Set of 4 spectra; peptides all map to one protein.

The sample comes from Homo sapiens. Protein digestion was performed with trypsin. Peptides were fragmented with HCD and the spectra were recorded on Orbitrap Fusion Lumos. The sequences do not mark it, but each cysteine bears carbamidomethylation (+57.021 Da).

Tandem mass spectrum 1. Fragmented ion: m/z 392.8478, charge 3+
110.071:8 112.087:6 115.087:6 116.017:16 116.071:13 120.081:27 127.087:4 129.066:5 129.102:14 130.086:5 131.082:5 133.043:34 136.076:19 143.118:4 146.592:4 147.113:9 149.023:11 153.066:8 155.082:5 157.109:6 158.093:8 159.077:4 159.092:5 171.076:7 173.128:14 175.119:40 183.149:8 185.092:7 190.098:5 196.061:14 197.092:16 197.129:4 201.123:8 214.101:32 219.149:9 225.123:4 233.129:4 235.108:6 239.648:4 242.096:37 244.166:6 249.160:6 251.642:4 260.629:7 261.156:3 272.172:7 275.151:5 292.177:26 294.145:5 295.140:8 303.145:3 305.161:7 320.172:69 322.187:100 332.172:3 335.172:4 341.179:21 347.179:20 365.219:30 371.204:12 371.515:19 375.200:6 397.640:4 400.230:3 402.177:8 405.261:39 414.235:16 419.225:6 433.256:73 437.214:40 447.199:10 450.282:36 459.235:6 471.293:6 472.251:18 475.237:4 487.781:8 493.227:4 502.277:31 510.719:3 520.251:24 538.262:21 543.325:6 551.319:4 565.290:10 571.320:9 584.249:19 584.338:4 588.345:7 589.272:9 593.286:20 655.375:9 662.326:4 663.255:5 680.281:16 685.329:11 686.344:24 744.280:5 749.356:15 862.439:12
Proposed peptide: RYLCM(+15.99)DFR
Assignment confidence: very strong
Fragment assignments: 112.087 = R-NH3 immonium | 120.081 = F immonium | 133.043 = C(cam) immonium | 136.076 = Y immonium | 157.109 = y1-H2O | 158.093 = y1-NH3 | 175.119 = y1 | 292.177 = a2 | 303.145 = b2-NH3 | 305.161 = y2-NH3 | 320.172 = b2 | 322.187 = y2 | 371.515 = parent-CH4SO^3+ | 405.261 = a3 | 433.256 = b3 | 437.214 = y3 | 510.719 = y7^2+ | 520.251 = y4-CH4SO | 565.290 = a4 | 584.249 = y4 | 593.286 = b4 | 680.281 = y5-CH4SO | 744.280 = y5

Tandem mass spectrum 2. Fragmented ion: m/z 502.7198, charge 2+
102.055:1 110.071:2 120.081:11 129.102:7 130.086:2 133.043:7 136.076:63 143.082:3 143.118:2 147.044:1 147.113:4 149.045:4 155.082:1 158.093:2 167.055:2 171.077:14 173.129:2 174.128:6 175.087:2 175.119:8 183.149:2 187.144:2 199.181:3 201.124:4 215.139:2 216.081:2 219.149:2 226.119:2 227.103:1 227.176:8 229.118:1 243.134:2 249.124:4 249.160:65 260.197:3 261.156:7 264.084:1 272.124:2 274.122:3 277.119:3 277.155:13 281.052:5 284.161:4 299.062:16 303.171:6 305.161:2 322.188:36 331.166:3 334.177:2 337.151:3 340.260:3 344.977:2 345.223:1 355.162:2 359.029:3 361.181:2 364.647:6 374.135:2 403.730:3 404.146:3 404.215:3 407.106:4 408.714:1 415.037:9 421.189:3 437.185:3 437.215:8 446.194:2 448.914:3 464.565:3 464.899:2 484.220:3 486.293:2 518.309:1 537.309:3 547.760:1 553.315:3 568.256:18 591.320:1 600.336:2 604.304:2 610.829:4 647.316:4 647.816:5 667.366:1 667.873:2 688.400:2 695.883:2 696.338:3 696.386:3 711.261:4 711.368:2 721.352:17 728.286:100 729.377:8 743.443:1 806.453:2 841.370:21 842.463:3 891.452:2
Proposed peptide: YLCMDFR
Assignment confidence: very strong
Fragment assignments: 120.081 = F immonium | 133.043 = C(cam) immonium | 136.076 = Y immonium | 158.093 = y1-NH3 | 175.119 = y1 | 249.160 = a2 | 274.122 = internal LC | 277.155 = b2 | 305.161 = y2-NH3 | 322.188 = y2 | 364.647 = y5^2+ | 407.106 = internal CMD | 421.189 = y6^2+ | 437.185 = b3 | 437.215 = y3 | 568.256 = y4 | 711.261 = y5-NH3 | 728.286 = y5 | 841.370 = y6

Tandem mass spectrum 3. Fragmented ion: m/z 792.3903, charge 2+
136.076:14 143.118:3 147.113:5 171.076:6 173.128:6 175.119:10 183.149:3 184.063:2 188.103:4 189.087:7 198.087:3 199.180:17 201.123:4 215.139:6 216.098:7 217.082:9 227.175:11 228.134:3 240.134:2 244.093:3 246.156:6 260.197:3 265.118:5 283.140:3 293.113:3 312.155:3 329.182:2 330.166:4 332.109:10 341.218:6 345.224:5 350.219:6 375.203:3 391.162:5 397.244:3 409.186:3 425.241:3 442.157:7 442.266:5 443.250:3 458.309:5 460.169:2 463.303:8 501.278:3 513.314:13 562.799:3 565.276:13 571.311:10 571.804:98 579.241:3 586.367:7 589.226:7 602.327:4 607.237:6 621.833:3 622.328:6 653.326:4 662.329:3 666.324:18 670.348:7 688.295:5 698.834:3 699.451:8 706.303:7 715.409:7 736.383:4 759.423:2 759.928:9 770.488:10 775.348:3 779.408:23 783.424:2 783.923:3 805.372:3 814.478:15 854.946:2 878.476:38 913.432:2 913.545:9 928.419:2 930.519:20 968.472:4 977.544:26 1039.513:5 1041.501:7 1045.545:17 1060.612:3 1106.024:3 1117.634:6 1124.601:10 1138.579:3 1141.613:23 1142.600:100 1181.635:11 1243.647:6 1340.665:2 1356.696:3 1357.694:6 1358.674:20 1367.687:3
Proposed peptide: SEDAGFVVITGVM(+15.99)SR
Assignment confidence: very strong
Fragment assignments: 175.119 = y1 | 189.087 = a2 | 217.082 = b2 | 244.093 = internal DAG | 332.109 = b3 | 375.203 = internal AGFV | 391.162 = internal DAGF | 409.186 = y3 | 442.157 = b5-H2O | 460.169 = b5 | 501.278 = y5-CH4SO | 565.276 = y5 | 579.241 = a6 | 589.226 = b6-H2O | 602.327 = y6-CH4SO | 607.237 = b6 | 666.324 = y6 | 688.295 = b7-H2O | 706.303 = b7 | 715.409 = y7-CH4SO | 779.408 = y7 | 805.372 = b8 | 814.478 = y8-CH4SO | 878.476 = y8 | 913.545 = y9-CH4SO | 977.544 = y9 | 1060.612 = y10-CH4SO | 1117.634 = y11-CH4SO | 1181.635 = y11 | 1367.687 = y13
Further peaks fit a co-eluting peptide: ILNTPNCALQIVAR (2+, m/z 791.94): 227.175 = b2 | 246.156 = y2 | 341.218 = b3 | 345.224 = y3 | 442.266 = b4 | 458.309 = y4 | 586.367 = y5 | 699.451 = y6 | 770.488 = y7 | 930.519 = y8 | 1141.613 = y10 | 1356.696 = y12

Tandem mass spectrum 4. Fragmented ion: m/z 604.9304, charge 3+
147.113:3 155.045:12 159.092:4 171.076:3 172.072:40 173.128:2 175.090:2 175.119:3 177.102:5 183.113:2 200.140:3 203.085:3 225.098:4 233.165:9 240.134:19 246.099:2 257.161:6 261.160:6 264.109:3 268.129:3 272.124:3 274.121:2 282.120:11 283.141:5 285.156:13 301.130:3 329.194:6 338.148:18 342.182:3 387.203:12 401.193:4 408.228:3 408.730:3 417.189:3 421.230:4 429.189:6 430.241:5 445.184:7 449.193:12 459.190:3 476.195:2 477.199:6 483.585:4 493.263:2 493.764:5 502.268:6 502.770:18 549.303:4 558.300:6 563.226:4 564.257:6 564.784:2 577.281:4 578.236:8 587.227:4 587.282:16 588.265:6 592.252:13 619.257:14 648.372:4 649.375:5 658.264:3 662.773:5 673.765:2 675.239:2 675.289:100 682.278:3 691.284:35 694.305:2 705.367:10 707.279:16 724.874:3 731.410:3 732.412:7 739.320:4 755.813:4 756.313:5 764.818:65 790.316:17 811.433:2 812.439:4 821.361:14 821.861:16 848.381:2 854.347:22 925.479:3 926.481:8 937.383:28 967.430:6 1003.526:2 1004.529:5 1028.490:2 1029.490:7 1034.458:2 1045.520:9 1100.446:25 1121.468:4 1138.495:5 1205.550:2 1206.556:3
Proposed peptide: GNIFGSHYFDPENCR
Assignment confidence: very strong
Fragment assignments: 155.045 = b2-NH3 | 172.072 = b2 | 175.119 = y1 | 225.098 = y3^2+ | 233.165 = internal IF-CO | 257.161 = a3 | 261.160 = internal IF | 264.109 = internal GSH-H2O | 268.129 = b3-NH3 | 282.120 = internal GSH | 285.156 = b3 | 301.130 = internal HY | 338.148 = y5^2+ | 429.189 = internal FGSH | 445.184 = internal GSHY | 449.193 = y3 | 563.226 = internal HYFD | 578.236 = y4 | 619.257 = y9^2+ | 658.264 = y5-NH3 | 662.773 = y10^2+ | 675.289 = y5 | 682.278 = y11-H2O^2+ | 691.284 = y11^2+ | 755.813 = y12-H2O^2+ | 756.313 = y12-H2O^2+ 13C | 764.818 = y12^2+ | 790.316 = y6 | 821.361 = y13^2+ | 821.861 = y13^2+ 13C | 937.383 = y7 | 1100.446 = y8 | 1121.468 = b10-NH3 | 1138.495 = b10

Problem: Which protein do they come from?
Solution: Fibroblast growth factor 23 (FGF23, Q9GZV9).

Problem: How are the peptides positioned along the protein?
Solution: SEDAGFVVITGVMSR (77-91), RYLCMDFR (92-99), YLCMDFR (93-99), GNIFGSHYFDPENCR (100-114).

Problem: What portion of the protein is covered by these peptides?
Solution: Covered residues: 38/251 (15%).